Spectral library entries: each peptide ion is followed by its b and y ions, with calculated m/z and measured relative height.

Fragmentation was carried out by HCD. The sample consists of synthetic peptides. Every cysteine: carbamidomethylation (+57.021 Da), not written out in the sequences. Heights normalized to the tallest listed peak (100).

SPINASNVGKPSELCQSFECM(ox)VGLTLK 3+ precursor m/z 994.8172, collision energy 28
147.113	44	y1
185.092	94	b2
260.197	33	y2
298.176	67	b3
361.245	61	y3
412.219	56	b4
474.329	22	y4
483.256	89	b5
531.350	100	y5
570.288	28	b6
630.419	28	y6
783.400	78	b8
840.421	33	b9
885.428	17	b17^2+
937.485	61	y8
959.441	22	y16^2+
1007.968	33	y17^2+
1066.527	83	y9
1072.015	33	y18^2+
1100.526	56	y19^2+
1150.060	28	y20^2+
1207.082	22	y21^2+
1213.596	61	y10
1250.598	89	y22^2+
1281.643	22	b13
1286.116	28	y23^2+
1300.628	89	y11
1343.138	67	y24^2+
1428.686	39	y12
1588.717	28	y13

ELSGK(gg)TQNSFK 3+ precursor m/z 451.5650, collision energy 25
147.113	20	y1
243.134	11	b2
294.181	13	y2
362.685	19	y6^2+
381.213	31	y3
483.754	33	y7^2+
495.256	98	y4
512.265	32	y8^2+
555.781	100	y9^2+
612.323	17	y10^2+
623.315	52	y5
724.362	91	y6
730.373	4	b6

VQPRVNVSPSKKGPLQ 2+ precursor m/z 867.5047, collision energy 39
147.076	100	y1
228.134	39	b2
260.160	44	y2
357.213	56	y3
414.235	62	y4
481.288	23	b4
542.330	72	y5
580.357	7	b5
660.891	13	b12^2+
670.425	12	y6
689.402	41	b13^2+
694.399	31	b6
737.928	9	b14^2+
753.941	14	y14^2+
793.468	24	b7
794.470	22	b15^2+
854.509	26	y8
880.500	87	b8
941.541	7	y9
1064.585	34	b10
1192.680	99	b11
1320.775	78	b12
1377.796	28	b13
1506.875	13	y14

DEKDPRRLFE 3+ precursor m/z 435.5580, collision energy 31
148.060	1	y1
245.077	1	b2
373.172	4	b3
409.238	100	y6^2+
488.199	15	b4

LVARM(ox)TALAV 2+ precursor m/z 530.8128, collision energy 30
118.086	34	y1
189.123	84	y2
213.160	12	b2
284.197	3	b3
302.207	9	y3
344.694	10	b6^2+
380.213	46	b7^2+
436.755	19	b8^2+
440.298	2	b4
472.273	6	b9^2+
587.333	2	b5
688.381	7	b6
759.418	80	b7
777.429	2	y7
848.466	17	y8
872.502	100	b8
943.539	35	b9
947.534	4	y9

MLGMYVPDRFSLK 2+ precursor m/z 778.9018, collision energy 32
147.113	17	y1
245.132	22	b2
260.197	5	y2
302.153	63	b3
433.194	8	b4
481.277	5	y8^2+
650.398	14	y5
656.840	15	y11^2+
713.382	7	y12^2+
765.425	5	y6
862.478	100	y7
961.547	33	y8
1124.610	41	y9
1210.575	5	b10
1255.650	9	y10
1312.672	40	y11

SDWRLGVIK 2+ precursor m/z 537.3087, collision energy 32
147.113	51	y1
203.066	4	b2
260.197	19	y2
358.180	3	b6^2+
407.714	3	b7^2+
416.287	2	y4
436.279	100	y7^2+
493.793	3	y8^2+
529.371	4	y5
545.247	5	b4
658.331	1	b5
685.472	2	y6
715.352	12	b6
814.421	54	b7
871.551	4	y7
927.505	23	b8

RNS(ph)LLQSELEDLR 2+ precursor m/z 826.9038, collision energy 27
175.119	9	y1
271.151	10	b2
288.203	100	y2
403.230	6	y3
438.150	4	b3
532.273	3	y4
645.357	7	y5
664.318	11	b5
774.399	4	y6
792.376	11	b6
861.431	15	y7
989.490	11	y8
1008.451	4	b8
1102.574	13	y9
1121.535	3	b9
1215.658	14	y10
1250.578	7	b10
1365.605	38	b11
1382.656	5	y11

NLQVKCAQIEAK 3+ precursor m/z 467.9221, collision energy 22
147.113	30	y1
218.150	51	y2
228.134	5	b2
230.642	9	y4^2+
292.182	27	b5^2+
294.671	6	y5^2+
330.190	9	y6^2+
347.193	32	y3
372.197	21	b6^2+
407.716	28	b7^2+
410.205	28	y7^2+
460.277	99	y4
471.745	34	b8^2+
523.787	14	y9^2+
528.287	10	b9^2+
583.356	14	b5
587.816	21	y10^2+
588.335	100	y5
592.808	11	b10^2+
628.327	10	b11^2+
644.358	56	y11^2+
659.372	74	y6
743.387	5	b6
814.424	16	b7
819.403	69	y7
942.483	8	b8

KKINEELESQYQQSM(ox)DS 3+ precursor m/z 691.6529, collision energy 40
106.050	46	y1
129.102	100	b2^2+
221.077	51	y2
257.197	25	b2
368.112	17	y3
370.281	25	b3
371.708	11	b6^2+
428.250	9	b7^2+
455.144	10	y4
484.324	10	b4
492.772	8	b8^2+
536.288	12	b9^2+
583.203	5	y5
600.317	7	b10^2+
613.367	21	b5
681.849	6	b11^2+
742.409	59	b6
853.423	9	b14^2+
855.493	27	b7
984.536	24	b8
1071.568	17	b9
1199.627	12	b10